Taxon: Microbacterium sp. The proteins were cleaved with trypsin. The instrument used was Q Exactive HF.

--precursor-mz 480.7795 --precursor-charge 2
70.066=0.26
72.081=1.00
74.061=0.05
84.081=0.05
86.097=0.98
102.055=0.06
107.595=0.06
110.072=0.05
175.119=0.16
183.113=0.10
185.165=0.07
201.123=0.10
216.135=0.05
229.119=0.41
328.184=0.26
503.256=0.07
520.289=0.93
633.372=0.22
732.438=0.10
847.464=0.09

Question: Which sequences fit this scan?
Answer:
1. LDVLPFTR 99%

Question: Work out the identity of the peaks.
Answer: {"imm. V": 72.081, "imm. L/I": 86.097, "y4": 520.289, "b2": 229.119, "b3": 328.184, "imm. P": 70.066, "y5": 633.372, "y1": 175.119, "y6": 732.438, "a2": 201.123, "y7": 847.464, "y4-17": 503.256, "imm. T": 74.061}